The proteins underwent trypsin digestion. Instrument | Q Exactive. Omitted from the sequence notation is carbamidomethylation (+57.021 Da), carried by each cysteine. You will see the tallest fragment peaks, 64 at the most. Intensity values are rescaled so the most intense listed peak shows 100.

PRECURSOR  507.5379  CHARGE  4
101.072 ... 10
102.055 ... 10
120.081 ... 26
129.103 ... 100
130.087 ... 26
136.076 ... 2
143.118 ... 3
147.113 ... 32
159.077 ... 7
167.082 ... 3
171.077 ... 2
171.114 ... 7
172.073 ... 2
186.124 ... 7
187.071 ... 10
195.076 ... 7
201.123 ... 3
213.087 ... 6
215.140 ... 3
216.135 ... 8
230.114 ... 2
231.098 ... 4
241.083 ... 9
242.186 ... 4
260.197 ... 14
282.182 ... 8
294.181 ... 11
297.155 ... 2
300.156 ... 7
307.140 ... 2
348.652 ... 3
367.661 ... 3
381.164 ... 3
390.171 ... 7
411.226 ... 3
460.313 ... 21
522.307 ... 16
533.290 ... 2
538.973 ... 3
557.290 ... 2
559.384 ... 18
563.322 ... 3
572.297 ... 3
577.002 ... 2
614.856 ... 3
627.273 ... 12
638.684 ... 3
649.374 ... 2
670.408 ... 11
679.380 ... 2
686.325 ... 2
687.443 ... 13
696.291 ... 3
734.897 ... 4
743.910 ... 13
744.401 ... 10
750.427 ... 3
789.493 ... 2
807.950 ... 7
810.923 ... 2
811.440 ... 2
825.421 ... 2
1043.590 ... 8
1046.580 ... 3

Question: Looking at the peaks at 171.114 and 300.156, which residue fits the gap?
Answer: The spacing of 129.042 matches glutamate (E), whose residue mass is 129.043.

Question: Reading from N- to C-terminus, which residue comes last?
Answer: Lysine, written K.

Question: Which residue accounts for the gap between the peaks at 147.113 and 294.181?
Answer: The spacing comes out at 147.068. That corresponds to phenylalanine (F), residue mass 147.068.

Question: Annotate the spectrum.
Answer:
  147.113 y1 +K
  294.181 y2 +F
  563.322 y5 +PAT
  1043.590 y9
  522.307 y9²⁺
  614.856 y11²⁺ +GK
  679.380 y12²⁺ +E
  743.910 y13²⁺ +E
  807.950 y14²⁺ +K
  538.973 y14³⁺
  638.684 y17³⁺ +GEI
  171.114 b2 +LG
  300.156 b3 +E
  129.103 y1-H2O
  130.087 y1-NH3
  734.897 y13-H2O²⁺
  143.118 a2
  649.374 PQRVPA internal
  101.072 Q immonium
  102.055 E immonium
  120.081 F immonium

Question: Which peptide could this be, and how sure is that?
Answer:
- LGEIKEEGKPQRVPATFK [confident]

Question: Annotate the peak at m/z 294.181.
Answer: For m/z 294.181, the assignment is y2: the last 2 residues (FK), charge 1+.